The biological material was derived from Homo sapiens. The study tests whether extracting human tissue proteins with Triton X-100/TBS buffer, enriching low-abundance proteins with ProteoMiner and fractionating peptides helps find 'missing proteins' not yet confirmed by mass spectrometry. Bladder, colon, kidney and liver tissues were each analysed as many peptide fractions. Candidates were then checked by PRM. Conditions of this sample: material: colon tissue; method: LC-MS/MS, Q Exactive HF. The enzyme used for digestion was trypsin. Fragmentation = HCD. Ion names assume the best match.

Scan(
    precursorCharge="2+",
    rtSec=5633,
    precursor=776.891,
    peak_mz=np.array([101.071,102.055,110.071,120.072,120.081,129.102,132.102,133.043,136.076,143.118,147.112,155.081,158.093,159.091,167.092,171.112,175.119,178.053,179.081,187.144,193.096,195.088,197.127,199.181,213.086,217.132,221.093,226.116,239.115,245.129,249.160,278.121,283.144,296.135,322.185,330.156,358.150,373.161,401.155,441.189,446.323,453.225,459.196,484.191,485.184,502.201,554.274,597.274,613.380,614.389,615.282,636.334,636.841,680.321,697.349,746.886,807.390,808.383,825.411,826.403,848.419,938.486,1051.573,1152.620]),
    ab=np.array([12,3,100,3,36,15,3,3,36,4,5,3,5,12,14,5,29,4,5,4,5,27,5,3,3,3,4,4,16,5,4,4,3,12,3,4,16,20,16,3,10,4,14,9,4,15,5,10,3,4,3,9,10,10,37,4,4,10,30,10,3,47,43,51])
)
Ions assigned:
imm(H)	110.071
y9	1152.620
y7	938.486
y8	1051.573
y5	697.349
imm(F)	120.081
imm(Y)	136.076
y6	825.411
y1	175.119
int GH	195.088
a3	373.161
b3	401.155
b4	502.201
int GH-CO	167.092
int GHT	296.135
imm(Q)	101.071
b5-H2O	597.274
y10-H2O++ 13C	636.841
y6-NH3	808.383
y5-NH3	680.321
y10-H2O++	636.334
b4-H2O	484.191
int PF	245.129
y1-NH3	158.093
a1	179.081
y3	453.225
int QP	226.116
int GHT-H2O	278.121
y2	322.185
b5	615.282
int PF-CO	217.132
First choice: [+43.0058]-YGHTLIQPFMFR
Chance of being right: 0.99
Not ruled out: none close
Modified residues: carbamylation on the N-terminus | Calculated monoisotopic mass: 1551.7657 Da | Explained intensity: 76% | Bond coverage: 8 of 11 | Organism: Homo sapiens